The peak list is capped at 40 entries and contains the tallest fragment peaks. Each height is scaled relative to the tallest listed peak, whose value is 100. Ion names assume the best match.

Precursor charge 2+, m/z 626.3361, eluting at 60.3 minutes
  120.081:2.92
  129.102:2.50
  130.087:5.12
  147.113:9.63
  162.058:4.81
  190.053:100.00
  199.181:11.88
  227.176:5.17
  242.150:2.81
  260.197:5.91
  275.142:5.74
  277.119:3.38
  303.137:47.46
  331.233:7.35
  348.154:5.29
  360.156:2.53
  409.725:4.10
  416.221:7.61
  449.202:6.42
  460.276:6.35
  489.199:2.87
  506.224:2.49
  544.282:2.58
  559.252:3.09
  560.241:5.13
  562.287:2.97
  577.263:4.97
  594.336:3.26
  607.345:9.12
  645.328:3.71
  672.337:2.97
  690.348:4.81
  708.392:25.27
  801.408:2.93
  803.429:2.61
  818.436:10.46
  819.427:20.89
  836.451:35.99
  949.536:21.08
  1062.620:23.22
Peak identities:
| m/z | ion |
|---|---|
| 120.081 | immonium F |
| 129.102 | y1-H2O |
| 130.087 | y1-NH3 |
| 147.113 | y1 |
| 162.058 | a1 |
| 190.053 | b1 |
| 199.181 | internal-LL-CO |
| 227.176 | internal-LL |
| 242.150 | internal-LQ |
| 260.197 | y2 |
| 275.142 | a2 |
| 277.119 | internal-FE |
| 303.137 | b2 |
| 331.233 | y3 |
| 348.154 | internal-FEA |
| 409.725 | y7-H2O 2+ |
| 416.221 | b3 |
| 449.202 | internal-TFEA |
| 460.276 | y4 |
| 506.224 | internal-QTFE |
| 544.282 | b4 |
| 594.336 | prec-CH4SO 2+ |
| 607.345 | y5 |
| 645.328 | b5 |
| 708.392 | y6 |
| 818.436 | y7-H2O |
| 819.427 | y7-NH3 |
| 836.451 | y7 |
| 949.536 | y8 |
| 1062.620 | y9 |
Putative IDs:
1) [Acetyl]-M[Oxidation]LLQTFEAIK - 0.99
Elemental formula: C57H94N12O17S
Calculated monoisotopic mass: 1250.6581 Da
Mass error: -0.3 ppm
Share of listed intensity explained: 92%
Cleavages seen: 9 of 9
Protein match: Coiled-coil domain-containing protein 172 (CCDC172, P0C7W6)
Protein positions: 89-98
Taxon: Homo sapiens
Measured neutral mass: 1250.658 Da

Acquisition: The sample was obtained from Homo sapiens. Precursors were fragmented using HCD.